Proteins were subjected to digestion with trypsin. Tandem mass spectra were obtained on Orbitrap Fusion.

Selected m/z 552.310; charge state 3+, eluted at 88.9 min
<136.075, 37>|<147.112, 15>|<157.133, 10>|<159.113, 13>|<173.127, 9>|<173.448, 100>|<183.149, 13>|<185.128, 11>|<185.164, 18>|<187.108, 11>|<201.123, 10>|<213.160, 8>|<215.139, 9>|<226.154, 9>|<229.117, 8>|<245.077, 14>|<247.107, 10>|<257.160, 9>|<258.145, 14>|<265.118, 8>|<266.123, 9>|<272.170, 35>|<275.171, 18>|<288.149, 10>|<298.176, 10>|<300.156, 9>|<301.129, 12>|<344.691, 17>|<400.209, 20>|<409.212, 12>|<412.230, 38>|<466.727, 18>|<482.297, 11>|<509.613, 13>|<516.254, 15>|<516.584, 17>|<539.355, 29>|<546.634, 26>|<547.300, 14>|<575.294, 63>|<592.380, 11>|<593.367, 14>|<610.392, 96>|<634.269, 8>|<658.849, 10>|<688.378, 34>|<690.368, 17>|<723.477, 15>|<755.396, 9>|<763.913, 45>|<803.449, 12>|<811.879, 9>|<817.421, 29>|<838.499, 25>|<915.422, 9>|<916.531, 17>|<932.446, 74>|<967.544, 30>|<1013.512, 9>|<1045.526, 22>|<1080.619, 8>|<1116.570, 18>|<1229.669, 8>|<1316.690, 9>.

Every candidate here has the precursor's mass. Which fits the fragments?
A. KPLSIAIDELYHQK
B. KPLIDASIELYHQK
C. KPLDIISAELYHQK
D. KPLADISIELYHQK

The answer is A. How many b and y ions match? 23 for A, 16 for B, 16 for C and 16 for D.

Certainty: 99%
Assignments:
- 147.11: y1 +K
- 275.17: y2 +Q
- 412.23: y3 +H
- 575.29: y4 +Y
- 288.15: y4^2
- 688.38: y5 +L
- 344.69: y5^2
- 817.42: y6 +E
- 409.21: y6^2
- 932.45: y7 +D
- 466.73: y7^2
- 1045.53: y8 +I
- 1116.57: y9 +A
- 1316.69: y11 +SI
- 658.85: y11^2
- 763.91: y13^2 +PL
- 509.61: y13^3
- 226.15: b2 +KP
- 539.36: b5 +LSI
- 610.39: b6 +A
- 723.48: b7 +I
- 838.50: b8 +D
- 967.54: b9 +E
- 1080.62: b10 +L
- 257.16: y2-H2O
- 258.15: y2-NH3
- 400.21: y6-H2O^2
- 915.42: y7-NH3
- 755.40: y13-NH3^2
- 592.38: b6-H2O
- 593.37: b6-NH3
- 546.63: parent-NH3^3
- 157.13: internal-IA-CO
- 173.13: internal-LS-CO
- 185.13: internal-IA
- 201.12: internal-LS
- 229.12: internal-ID
- 245.08: internal-DE
- 266.12: internal-HQ
- 298.18: internal-PLS
- 300.16: internal-AID
- 301.13: internal-YH
- 482.30: internal-PLSIA
- 136.08: imm Y